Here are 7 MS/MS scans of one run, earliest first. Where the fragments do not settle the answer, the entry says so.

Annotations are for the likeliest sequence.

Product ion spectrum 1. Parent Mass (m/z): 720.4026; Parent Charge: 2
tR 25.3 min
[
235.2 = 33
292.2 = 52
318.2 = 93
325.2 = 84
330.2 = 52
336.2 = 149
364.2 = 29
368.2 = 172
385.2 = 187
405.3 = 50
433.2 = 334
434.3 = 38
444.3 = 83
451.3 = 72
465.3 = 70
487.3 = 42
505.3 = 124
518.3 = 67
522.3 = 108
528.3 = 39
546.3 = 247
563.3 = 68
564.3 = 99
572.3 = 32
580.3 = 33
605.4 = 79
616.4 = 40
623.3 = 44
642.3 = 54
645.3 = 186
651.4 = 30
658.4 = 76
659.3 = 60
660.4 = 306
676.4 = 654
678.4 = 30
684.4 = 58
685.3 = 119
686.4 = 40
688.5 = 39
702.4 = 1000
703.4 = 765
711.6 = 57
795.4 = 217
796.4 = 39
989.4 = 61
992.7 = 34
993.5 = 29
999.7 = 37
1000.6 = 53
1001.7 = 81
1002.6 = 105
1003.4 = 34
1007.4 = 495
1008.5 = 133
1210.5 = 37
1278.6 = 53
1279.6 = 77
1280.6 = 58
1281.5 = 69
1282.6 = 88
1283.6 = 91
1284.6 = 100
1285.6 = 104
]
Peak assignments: y1 (451.3) | y2 (580.3) | y3 (651.4) | y5 (795.4) | y7 (1007.4) | b1 (433.2) | b3 (645.3) | b4 (702.4) | b7 (989.4) | y2-NH3 (563.3) | b4-H2O (684.4) | b4-NH3 (685.3) | a1 (405.3) | b4-NH3 13C (686.4) | y5 13C (796.4) | y7 13C (1008.5)
Putative peptide: (+304.21)-QPDGSAEK(+304.21)
Chance of being right: 80%
Other possibilities: none

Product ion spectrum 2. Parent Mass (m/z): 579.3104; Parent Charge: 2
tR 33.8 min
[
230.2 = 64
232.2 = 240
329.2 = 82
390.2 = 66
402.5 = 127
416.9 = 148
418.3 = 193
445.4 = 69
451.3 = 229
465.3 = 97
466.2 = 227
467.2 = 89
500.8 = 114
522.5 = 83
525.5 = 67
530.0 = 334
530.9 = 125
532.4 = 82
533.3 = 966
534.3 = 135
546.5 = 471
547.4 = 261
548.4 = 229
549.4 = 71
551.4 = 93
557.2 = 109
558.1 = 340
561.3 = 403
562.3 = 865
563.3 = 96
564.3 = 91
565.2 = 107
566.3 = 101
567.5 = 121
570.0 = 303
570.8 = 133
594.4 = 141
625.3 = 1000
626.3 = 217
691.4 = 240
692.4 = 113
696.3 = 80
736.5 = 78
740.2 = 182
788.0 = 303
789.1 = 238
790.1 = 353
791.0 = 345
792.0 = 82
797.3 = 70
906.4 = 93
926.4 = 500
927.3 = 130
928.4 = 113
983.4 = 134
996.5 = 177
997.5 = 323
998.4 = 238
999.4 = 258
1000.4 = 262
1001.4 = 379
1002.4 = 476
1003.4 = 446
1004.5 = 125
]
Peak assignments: y2 (232.2) | y6 (740.2) | b1 (418.3) | b4 (797.3) | b5 (926.4) | b6 (983.4) | a1 (390.2) | prec-H2O++ (570.0) | b5 13C (927.3)
Putative peptide: (+304.21)-IESYEGR
Chance of being right: 45%
Other possibilities: none

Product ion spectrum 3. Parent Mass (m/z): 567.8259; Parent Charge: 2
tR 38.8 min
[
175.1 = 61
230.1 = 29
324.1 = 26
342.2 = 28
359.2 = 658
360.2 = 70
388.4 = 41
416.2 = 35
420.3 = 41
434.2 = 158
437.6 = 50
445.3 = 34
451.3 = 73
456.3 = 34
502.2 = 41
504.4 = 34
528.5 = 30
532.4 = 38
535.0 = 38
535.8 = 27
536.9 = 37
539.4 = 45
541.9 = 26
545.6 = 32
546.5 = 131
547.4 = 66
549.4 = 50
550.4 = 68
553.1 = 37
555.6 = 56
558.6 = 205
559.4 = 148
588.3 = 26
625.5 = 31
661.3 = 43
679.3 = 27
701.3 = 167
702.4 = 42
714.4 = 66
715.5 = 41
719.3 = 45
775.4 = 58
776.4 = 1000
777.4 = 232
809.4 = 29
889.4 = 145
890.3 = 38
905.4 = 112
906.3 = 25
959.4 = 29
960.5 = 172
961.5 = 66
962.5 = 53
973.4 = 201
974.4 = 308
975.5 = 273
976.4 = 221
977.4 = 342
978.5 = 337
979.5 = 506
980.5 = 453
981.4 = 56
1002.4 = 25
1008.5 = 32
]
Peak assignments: y1 (175.1) | y3 (359.2) | y5 (588.3) | y6 (701.3) | b1 (434.2) | b3 (661.3) | b4 (776.4) | b5 (889.4) | b6 (960.5) | y4-H2O (456.3) | prec-H2O++ (558.6) | y3 13C (360.2) | y6 13C (702.4) | b4 13C (777.4) | b5 13C (890.3) | b6 13C (961.5)
Putative peptide: (+304.21)-ELNDLAR
Chance of being right: 80%
Other possibilities: none

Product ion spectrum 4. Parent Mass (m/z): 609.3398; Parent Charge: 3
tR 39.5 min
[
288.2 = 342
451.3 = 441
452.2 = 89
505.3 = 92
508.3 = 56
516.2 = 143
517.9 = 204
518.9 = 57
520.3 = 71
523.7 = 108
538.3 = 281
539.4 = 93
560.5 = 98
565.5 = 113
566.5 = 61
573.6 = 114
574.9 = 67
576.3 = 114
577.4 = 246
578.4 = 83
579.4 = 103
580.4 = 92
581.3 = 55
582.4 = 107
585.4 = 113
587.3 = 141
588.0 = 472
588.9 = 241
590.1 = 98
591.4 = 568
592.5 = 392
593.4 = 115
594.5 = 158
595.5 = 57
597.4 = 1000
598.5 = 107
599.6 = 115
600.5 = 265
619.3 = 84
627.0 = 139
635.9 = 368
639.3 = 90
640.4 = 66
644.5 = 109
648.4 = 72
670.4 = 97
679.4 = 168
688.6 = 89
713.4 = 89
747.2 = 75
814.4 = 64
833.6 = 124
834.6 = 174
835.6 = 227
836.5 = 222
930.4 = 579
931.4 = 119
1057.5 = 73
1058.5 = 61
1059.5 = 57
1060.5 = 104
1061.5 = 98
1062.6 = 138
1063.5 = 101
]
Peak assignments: none
Putative peptide: none found

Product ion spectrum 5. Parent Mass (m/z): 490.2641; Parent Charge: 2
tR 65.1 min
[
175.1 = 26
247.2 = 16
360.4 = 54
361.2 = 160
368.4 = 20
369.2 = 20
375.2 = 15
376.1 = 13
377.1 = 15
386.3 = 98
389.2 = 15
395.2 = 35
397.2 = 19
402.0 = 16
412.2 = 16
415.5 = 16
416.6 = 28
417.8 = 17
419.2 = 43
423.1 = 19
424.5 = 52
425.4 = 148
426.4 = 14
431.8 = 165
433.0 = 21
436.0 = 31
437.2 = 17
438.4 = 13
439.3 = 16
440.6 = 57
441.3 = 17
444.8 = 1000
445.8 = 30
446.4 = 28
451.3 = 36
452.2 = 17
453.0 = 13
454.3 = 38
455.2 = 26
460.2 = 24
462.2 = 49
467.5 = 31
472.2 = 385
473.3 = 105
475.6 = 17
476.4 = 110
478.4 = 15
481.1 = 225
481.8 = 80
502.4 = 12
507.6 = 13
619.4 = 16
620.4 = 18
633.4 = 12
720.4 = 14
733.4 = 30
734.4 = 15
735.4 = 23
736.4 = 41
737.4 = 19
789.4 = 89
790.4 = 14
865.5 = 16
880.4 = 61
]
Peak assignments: none
Putative peptide: no peptide assigned

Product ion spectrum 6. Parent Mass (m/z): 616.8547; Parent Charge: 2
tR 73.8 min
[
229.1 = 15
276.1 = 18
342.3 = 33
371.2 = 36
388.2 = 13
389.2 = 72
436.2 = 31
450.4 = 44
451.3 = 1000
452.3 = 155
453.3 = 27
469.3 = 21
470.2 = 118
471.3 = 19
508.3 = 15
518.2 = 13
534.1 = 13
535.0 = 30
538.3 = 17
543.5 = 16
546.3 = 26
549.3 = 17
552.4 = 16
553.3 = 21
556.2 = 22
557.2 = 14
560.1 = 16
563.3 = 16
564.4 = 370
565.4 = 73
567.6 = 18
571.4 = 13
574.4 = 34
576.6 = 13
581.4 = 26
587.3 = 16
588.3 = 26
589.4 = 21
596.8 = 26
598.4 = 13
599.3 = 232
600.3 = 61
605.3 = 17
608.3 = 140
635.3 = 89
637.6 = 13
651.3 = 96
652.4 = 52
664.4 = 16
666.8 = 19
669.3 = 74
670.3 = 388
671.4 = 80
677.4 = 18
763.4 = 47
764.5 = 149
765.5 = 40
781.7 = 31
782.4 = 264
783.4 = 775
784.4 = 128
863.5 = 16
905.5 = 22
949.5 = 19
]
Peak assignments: y3 (371.2) | y4-H2O (450.4) | y4-NH3 (451.3) | y5-NH3 (564.4) | y7-H2O (763.4) | y7-NH3 (764.5) | a2 (553.3) | y6-NH3 or b3-NH3 (635.3) | y5-NH3 13C (565.4)
Putative peptide: (+304.21)-M(+15.99)EALPPVR
Chance of being right: 40%
Other possibilities: none

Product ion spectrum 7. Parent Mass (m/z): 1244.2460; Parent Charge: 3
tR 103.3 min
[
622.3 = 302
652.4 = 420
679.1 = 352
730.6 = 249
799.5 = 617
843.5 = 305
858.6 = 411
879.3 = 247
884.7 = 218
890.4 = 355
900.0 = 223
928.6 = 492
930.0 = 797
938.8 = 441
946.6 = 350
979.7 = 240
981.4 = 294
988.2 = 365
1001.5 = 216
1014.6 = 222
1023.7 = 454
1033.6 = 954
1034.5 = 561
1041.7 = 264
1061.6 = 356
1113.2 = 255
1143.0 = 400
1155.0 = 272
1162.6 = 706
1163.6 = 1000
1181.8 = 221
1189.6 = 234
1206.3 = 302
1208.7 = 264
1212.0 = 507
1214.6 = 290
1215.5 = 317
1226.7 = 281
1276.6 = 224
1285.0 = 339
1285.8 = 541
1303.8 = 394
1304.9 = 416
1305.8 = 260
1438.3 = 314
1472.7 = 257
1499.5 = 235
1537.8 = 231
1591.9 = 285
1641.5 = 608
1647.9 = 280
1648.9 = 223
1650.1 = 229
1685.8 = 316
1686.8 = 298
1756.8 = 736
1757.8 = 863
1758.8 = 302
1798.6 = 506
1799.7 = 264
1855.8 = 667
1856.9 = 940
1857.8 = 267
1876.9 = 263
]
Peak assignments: y3 (652.4) | y4 (799.5) | y5 (946.6) | y6 (1033.6) | y7 (1162.6) | y11 (1647.9) | y14++ (988.2) | y15++ (1023.7) | b5 (730.6) | b6 (858.6) | b13 (1685.8) | b14 (1756.8) | b15 (1855.8) | b15++ (928.6) | b21++ (1285.0) | y15-H2O++ (1014.6) | b27-H3PO4++ (1591.9) | b14++ or b15-H3PO4++ (879.3) | prec-H3PO4+++ (1212.0) | y6 13C (1034.5) | y11 13C (1648.9) | b13 13C (1686.8) | b15 13C (1856.9)
Putative peptide: (+304.21)-AALGLQDS(+79.97)DDEDAAVDIDEQIESM(+15.99)FNSK(+304.21)
Chance of being right: 90%
Other possibilities: none
Bond coverage: 11 of 27 | Protein: Probable ATP-dependent RNA helicase DDX46 (DDX46, Q7L014) | Order taken from the database: A1-L5, D7-A13, D16-I17, D18-I21, N26-K28

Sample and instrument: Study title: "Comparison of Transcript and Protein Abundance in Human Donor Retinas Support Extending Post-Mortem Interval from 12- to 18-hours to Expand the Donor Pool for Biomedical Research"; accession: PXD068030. The sample was obtained from Homo sapiens. The study tested whether extending the post-mortem interval from 12 to 18 hours changes transcript and protein abundance in human donor retinas. Paired eyes from 7 donors were used: the right eye retina was preserved at 12 hours and the left eye at 18 hours. Proteins were measured by TMTpro 16-plex quantitative proteomics, with all samples in one multiplex split into high-pH fractions. Sample details: material: retina (macular punch inferior to fovea); mixed in multiplex: post-mortem interval 12 h and 18 h, 7 donors; fraction: high pH fraction 20% acetonitrile. Peptides were produced with trypsin as the protease. MS instrument: Orbitrap Eclipse | fragmentation: CID. The fragment scans are low resolution (about ±0.5 m/z).